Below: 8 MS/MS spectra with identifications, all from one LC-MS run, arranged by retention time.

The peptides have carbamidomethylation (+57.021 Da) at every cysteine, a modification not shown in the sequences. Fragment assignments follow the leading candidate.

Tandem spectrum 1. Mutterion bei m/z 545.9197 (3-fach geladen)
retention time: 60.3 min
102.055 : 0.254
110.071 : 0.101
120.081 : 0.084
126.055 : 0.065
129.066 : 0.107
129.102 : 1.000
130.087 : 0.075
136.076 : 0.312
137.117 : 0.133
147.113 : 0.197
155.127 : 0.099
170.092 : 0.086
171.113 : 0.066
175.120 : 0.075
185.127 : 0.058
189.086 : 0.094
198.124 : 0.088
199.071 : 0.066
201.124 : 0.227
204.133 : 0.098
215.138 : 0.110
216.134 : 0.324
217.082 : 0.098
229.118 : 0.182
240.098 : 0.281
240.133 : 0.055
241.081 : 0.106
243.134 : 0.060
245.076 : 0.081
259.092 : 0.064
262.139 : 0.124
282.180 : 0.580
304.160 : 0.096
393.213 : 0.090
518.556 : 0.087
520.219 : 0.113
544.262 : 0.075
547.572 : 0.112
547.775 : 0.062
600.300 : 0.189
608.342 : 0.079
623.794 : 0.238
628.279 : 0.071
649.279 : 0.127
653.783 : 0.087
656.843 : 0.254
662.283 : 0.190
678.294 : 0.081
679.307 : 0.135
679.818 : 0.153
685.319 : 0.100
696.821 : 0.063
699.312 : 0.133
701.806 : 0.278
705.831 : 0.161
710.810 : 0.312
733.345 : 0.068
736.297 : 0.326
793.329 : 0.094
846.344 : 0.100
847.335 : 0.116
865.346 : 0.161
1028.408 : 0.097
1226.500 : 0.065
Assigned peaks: y1 = 147.113 | y2 = 262.139 | y4 = 520.219 | y6 = 736.297 | y7 = 865.346 | y8 = 1028.408 | y10 = 1226.500 | y11++ = 662.283 | y12++ = 710.810 | b2 = 216.134 | b6 = 608.342 | y1-H2O = 129.102 | y1-NH3 = 130.087 | y7-H2O = 847.335 | y12-H2O++ = 701.806 | b2-H2O = 198.124 | b4-NH3 = 393.213 | int. PPPTYE = 685.319 | imm E = 102.055 | imm Y = 136.076
First choice: SKPPPTYESEEEDK
Probability: 99%
Modified residues: none; Chemical formula: C70H106N16O29; Precursor mass error: +3.7 ppm; Species: Homo sapiens; Observed mass: 1634.737 Da

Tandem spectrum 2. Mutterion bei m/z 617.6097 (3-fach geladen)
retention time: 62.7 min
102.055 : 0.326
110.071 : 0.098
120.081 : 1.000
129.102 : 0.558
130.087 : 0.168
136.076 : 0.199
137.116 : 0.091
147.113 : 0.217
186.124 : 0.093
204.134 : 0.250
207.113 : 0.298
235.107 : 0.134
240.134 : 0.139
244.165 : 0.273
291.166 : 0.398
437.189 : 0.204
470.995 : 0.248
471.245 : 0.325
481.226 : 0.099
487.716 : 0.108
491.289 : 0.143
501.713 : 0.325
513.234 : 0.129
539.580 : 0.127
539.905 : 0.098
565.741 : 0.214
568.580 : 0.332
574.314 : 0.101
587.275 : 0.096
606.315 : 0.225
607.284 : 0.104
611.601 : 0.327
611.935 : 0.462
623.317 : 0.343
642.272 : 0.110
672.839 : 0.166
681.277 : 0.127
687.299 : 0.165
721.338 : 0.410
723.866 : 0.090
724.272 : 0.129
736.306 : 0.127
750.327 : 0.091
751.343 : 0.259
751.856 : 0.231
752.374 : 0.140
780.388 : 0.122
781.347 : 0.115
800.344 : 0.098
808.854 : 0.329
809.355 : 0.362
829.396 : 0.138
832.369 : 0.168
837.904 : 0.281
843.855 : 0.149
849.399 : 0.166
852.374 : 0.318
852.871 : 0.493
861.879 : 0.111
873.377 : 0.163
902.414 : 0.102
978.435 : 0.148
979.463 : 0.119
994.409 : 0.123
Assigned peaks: y1 = 147.113 | y2 = 204.134 | y3 = 291.166 | y5 = 491.289 | y6 = 606.315 | y7 = 721.338 | y8 = 849.399 | y9 = 978.435 | y12++ = 687.299 | y13++ = 751.343 | y14++ = 808.854 | y15++ = 852.374 | y15+++ = 568.580 | b2 = 235.107 | b5 = 607.284 | b6 = 736.306 | b7 = 873.377 | b7++ = 437.189 | b8++ = 501.713 | b9++ = 565.741 | b12++ = 724.272 | y1-H2O = 129.102 | y1-NH3 = 130.087 | y2-H2O = 186.124 | y8-NH3 = 832.369 | y14-NH3++ = 800.344 | b15-H2O++ = 843.855 | a2 = 207.113 | precursor-H2O+++ = 611.601 | precursor-NH3+++ = 611.935 | imm E = 102.055 | imm H = 110.071 | imm F = 120.081 | y14++ M+1 = 809.355 | y15++ M+1 = 852.871
First choice: FSDKEEHEQN(+0.98)DSISGK
Probability: 99%
Modified residues: deamidation on N10; Chemical formula: C76H115N21O33; Precursor mass error: +5.8 ppm; Species: Homo sapiens; Observed mass: 1849.807 Da

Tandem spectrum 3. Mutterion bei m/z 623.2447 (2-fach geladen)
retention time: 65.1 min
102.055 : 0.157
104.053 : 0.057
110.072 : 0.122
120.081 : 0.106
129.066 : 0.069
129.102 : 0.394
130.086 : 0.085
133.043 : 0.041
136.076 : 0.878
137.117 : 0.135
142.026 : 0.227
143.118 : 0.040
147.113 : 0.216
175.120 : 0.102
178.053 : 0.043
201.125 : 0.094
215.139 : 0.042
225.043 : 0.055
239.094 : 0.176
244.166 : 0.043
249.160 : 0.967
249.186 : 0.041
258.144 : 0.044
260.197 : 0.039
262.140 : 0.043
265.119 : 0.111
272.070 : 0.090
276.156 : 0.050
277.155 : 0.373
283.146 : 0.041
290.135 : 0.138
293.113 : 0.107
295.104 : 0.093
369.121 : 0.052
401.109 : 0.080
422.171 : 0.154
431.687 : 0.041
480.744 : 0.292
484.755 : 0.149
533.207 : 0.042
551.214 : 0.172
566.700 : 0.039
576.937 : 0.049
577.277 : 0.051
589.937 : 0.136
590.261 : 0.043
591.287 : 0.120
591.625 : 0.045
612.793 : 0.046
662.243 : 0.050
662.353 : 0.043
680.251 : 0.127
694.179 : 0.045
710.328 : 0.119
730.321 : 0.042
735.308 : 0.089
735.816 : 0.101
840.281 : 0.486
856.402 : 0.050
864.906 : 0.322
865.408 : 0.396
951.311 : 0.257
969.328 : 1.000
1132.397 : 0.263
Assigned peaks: y1 = 147.113 | y2 = 262.140 | y3 = 422.171 | y4 = 551.214 | y5 = 680.251 | y6 = 840.281 | y7 = 969.328 | y8 = 1132.397 | y8++ = 566.700 | b2 = 277.155 | y1-H2O = 129.102 | y1-NH3 = 130.086 | y4-H2O = 533.207 | y5-H2O = 662.243 | y7-H2O = 951.311 | a2 = 249.160 | int. YE-CO = 265.119 | int. YE = 293.113 | imm E = 102.055 | imm C(cam) = 133.043 | imm Y = 136.076
First choice: LYECEECDK
Probability: 99%
Modified residues: only the fixed ones; Chemical formula: C50H76N12O21S2; Precursor mass error: +4.7 ppm; Species: Homo sapiens; Observed mass: 1244.475 Da

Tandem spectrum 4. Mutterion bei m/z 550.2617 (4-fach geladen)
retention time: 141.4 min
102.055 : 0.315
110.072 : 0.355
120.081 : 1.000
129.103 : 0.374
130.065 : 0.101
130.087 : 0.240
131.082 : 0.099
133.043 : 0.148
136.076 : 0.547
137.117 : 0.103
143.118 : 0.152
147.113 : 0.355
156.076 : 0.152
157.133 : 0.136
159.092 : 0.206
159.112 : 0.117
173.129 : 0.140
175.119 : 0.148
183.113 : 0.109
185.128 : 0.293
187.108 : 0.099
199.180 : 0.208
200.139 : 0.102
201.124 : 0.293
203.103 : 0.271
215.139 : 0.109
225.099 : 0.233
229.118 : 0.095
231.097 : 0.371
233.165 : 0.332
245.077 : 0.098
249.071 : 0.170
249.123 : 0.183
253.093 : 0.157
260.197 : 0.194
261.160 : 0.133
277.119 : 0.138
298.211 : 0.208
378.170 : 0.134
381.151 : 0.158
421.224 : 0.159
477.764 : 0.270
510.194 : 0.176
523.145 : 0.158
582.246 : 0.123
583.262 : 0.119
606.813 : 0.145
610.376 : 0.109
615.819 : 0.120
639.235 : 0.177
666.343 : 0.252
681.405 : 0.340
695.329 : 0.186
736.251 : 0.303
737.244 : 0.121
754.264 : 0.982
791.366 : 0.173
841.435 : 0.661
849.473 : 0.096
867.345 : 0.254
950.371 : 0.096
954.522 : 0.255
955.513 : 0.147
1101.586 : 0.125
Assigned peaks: y1 = 147.113 | y2 = 260.197 | y6 = 681.405 | y7 = 841.435 | y7++ = 421.224 | y8 = 954.522 | y8++ = 477.764 | y9 = 1101.586 | y10++ = 615.819 | y11++ = 666.343 | b2 = 253.093 | b3 = 381.151 | b4 = 510.194 | b5 = 639.235 | b6 = 754.264 | b7 = 867.345 | y1-H2O = 129.103 | y1-NH3 = 130.087 | y10-H2O++ = 606.813 | b6-H2O = 736.251 | b6-NH3 = 737.244 | a2 = 225.099 | int. DL-CO = 201.124 | int. TE-CO = 203.103 | int. LT = 215.139 | int. DL = 229.118 | int. TE = 231.097 | int. FL-CO = 233.165 | int. ED = 245.077 | int. EF-CO = 249.123 | int. FL = 261.160 | int. EF = 277.119 | imm E = 102.055 | imm H = 110.072 | imm F = 120.081 | imm C(cam) = 133.043
First choice: N(+0.98)HQEEDLTEFLCANHVLK
Probability: 98%
Modified residues: deamidation on N1; Chemical formula: C94H144N26O33S; Precursor mass error: +3.0 ppm; Species: Homo sapiens; Observed mass: 2197.018 Da

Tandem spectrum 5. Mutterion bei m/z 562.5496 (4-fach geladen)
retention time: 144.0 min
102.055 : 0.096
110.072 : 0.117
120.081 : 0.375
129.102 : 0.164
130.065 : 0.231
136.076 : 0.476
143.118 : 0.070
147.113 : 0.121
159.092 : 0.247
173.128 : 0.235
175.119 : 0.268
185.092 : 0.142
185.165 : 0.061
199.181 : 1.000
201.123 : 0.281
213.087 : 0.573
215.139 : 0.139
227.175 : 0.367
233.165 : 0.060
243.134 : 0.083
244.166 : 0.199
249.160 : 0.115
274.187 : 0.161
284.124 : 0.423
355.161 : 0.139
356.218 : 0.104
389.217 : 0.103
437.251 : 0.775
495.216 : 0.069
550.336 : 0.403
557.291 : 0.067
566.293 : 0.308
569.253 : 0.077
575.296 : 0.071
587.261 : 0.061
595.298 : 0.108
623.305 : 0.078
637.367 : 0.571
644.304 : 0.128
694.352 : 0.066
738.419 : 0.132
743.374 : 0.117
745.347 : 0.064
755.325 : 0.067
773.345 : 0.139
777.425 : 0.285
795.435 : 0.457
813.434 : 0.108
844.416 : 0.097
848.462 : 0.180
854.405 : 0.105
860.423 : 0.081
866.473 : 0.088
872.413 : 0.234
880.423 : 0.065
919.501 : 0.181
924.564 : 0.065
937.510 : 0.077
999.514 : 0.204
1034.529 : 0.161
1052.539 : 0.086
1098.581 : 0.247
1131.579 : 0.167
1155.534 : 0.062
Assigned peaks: y1 = 175.119 | y2 = 274.187 | y3 = 437.251 | y4 = 550.336 | y5 = 637.367 | y6 = 738.419 | y7 = 795.435 | y8 = 866.473 | y9 = 937.510 | y10 = 1052.539 | y11++ = 575.296 | b2 = 227.175 | b3 = 356.218 | b7 = 813.434 | b8 = 999.514 | b9 = 1098.581 | y7-H2O = 777.425 | y7-H2O++ = 389.217 | y8-H2O = 848.462 | y9-H2O = 919.501 | y10-H2O = 1034.529 | y11-H2O = 1131.579 | y11-H2O++ = 566.293 | a2 = 199.181 | int. SL-CO = 173.128 | int. PD-CO = 185.092 | int. SL = 201.123 | int. PD = 213.087 | int. IE-CO = 215.139 | int. IE = 243.134 | int. PDA = 284.124 | int. PDAA = 355.161 | imm E = 102.055 | imm Y = 136.076 | imm W = 159.092
First choice: LIEVDKDWVPDAAGTSLYVR
Probability: 99%
Modified residues: none; Chemical formula: C102H159N25O32; Precursor mass error: +4.9 ppm; Species: Homo sapiens; Observed mass: 2246.169 Da

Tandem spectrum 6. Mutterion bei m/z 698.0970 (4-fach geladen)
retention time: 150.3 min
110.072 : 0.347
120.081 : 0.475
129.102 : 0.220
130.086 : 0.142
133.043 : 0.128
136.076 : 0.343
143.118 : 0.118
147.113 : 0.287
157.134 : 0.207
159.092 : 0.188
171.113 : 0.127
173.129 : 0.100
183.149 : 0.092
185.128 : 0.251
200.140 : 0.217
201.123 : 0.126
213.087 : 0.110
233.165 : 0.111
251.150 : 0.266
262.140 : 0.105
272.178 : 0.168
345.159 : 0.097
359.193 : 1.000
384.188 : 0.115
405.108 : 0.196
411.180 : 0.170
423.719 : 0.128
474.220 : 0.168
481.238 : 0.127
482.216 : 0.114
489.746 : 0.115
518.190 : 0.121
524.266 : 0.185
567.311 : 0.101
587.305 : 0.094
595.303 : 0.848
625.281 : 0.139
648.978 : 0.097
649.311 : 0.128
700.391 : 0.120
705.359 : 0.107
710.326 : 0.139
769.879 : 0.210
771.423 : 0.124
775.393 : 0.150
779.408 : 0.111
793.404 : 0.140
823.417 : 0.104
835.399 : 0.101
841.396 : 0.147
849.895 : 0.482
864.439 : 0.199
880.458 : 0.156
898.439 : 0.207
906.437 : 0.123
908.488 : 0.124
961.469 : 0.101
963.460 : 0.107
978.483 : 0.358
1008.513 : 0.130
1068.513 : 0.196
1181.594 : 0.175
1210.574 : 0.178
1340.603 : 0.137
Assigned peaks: y1 = 147.113 | y2 = 262.140 | y3 = 359.193 | y4 = 474.220 | y5 = 587.305 | y6 = 700.391 | y7 = 771.423 | y8 = 908.488 | y9 = 1068.513 | y10 = 1181.594 | y12++ = 705.359 | y13++ = 769.879 | y14++ = 849.895 | y15++ = 906.437 | y16++ = 963.460 | b2 = 251.150 | b3 = 411.180 | b4 = 524.266 | b5 = 595.303 | b7 = 793.404 | b8 = 864.439 | b9 = 978.483 | b9++ = 489.746 | y1-H2O = 129.102 | y1-NH3 = 130.086 | b7-H2O = 775.393 | b8-H2O++ = 423.719 | a5 = 567.311 | int. LA-CO = 157.134 | int. LA = 185.128 | int. DP = 213.087 | int. CLA = 345.159 | int. PTAN = 384.188 | int. CED = 405.108 | int. HCLA = 482.216 | int. ICED = 518.190 | imm H = 110.072 | imm C(cam) = 133.043
First choice: LHCLAPTANICEDIICHALLDPDK
Probability: 99%
Modified residues: only the fixed ones; Chemical formula: C119H193N33O38S3; Precursor mass error: +8.7 ppm; Species: Homo sapiens; Observed mass: 2788.359 Da

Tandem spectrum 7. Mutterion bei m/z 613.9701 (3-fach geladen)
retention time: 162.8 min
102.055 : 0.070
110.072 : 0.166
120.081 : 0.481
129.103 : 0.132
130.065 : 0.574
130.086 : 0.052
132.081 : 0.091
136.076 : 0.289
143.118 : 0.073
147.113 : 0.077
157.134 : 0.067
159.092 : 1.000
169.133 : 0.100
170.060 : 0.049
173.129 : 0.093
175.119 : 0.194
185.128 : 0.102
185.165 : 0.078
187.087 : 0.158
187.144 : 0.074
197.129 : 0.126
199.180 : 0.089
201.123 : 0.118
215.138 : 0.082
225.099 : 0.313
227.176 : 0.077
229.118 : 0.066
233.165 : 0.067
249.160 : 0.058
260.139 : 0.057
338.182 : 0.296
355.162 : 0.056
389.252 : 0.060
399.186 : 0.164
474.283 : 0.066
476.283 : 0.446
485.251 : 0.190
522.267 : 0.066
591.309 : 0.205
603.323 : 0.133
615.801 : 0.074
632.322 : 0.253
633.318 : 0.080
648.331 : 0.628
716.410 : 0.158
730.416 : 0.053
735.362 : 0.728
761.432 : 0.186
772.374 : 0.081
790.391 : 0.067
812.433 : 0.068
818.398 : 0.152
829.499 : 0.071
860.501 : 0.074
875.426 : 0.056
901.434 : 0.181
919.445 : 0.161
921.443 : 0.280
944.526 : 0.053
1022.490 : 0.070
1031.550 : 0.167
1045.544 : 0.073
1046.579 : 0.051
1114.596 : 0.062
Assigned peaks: y1 = 175.119 | y3 = 389.252 | y4 = 476.283 | y5 = 591.309 | y6 = 648.331 | y7 = 735.362 | y8 = 921.443 | y9 = 1022.490 | b2 = 225.099 | b3 = 338.182 | b4 = 485.251 | b5 = 632.322 | b6 = 818.398 | b7 = 919.445 | b7-H2O = 901.434 | int. SL-CO = 173.129 | int. LT-CO = 187.144 | int. LT-H2O = 197.129 | int. SL = 201.123 | int. LT = 215.138 | imm H = 110.072 | imm F = 120.081 | imm W = 159.092
First choice: SHIFFWTWSGN(+0.98)SLTR
Probability: 99%
Modified residues: deamidation on N11; Chemical formula: C87H118N22O23; Precursor mass error: +7.8 ppm; Species: Homo sapiens; Observed mass: 1838.888 Da

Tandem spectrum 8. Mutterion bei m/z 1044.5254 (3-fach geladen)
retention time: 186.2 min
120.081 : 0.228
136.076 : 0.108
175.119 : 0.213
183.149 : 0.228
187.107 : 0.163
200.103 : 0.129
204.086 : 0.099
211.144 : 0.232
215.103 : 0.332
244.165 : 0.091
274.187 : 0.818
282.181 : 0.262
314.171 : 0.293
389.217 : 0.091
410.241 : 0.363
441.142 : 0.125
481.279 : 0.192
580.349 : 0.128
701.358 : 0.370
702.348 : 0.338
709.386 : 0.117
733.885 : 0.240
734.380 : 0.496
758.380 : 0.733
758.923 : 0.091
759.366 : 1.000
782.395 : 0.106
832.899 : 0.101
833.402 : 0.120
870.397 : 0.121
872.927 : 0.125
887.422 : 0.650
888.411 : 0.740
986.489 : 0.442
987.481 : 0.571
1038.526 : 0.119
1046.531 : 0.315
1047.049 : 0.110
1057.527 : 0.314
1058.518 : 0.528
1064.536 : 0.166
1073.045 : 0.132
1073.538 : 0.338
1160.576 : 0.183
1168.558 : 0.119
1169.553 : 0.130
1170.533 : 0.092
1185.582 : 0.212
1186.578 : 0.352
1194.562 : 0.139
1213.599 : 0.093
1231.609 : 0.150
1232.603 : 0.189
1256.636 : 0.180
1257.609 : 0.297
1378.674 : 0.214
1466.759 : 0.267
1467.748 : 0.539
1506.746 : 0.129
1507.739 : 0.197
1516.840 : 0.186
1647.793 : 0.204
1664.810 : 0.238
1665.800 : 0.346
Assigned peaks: y1 = 175.119 | y2 = 274.187 | y3 = 389.217 | y6 = 702.348 | y7 = 759.366 | y8 = 888.411 | y9 = 987.481 | y10 = 1058.518 | y11 = 1186.578 | y12 = 1257.609 | y14 = 1467.748 | y14++ = 734.380 | y19++ = 986.489 | b2 = 215.103 | b3 = 314.171 | b10 = 1160.576 | b11 = 1231.609 | b12 = 1378.674 | b13 = 1506.746 | b14++ = 782.395 | b15 = 1664.810 | b15++ = 832.899 | b20++ = 1073.045 | y8-H2O = 870.397 | y11-H2O = 1168.558 | y11-NH3 = 1169.553 | b11-H2O = 1213.599 | b15-NH3 = 1647.793 | b16-NH3++ = 872.927 | b20-NH3++ = 1064.536 | a2 = 187.107 | precursor-H2O+++ = 1038.526 | int. PL-CO = 183.149 | int. AQ = 200.103 | int. PL = 211.144 | int. PLA = 282.181 | int. PLAQ = 410.241 | int. PLAQA = 481.279 | int. PLAQAV = 580.349 | imm F = 120.081 | imm Y = 136.076 | b15++ M+1 = 833.402 | b11 M+1 = 1232.603 | b13 M+1 = 1507.739 | b15 M+1 = 1665.800
First choice: DVVFNYLHATAFQGTPLAQAVEGPSEN(+0.98)VR
Probability: 99%
Modified residues: deamidation on N27; Chemical formula: C140H211N37O45; Precursor mass error: +5.9 ppm; Species: Homo sapiens; Observed mass: 3130.554 Da

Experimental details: Biological source: Homo sapiens. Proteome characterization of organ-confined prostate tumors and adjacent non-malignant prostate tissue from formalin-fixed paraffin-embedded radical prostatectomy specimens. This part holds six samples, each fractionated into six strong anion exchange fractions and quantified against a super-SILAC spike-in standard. Conditions of this sample: material: prostate tissue, FFPE radical prostatectomy; extract: whole cell protein extract, FASP digest; method: super-SILAC spike-in, SAX fractionation, Q Exactive. For digestion, trypsin was used. Note that fragmentation was by HCD.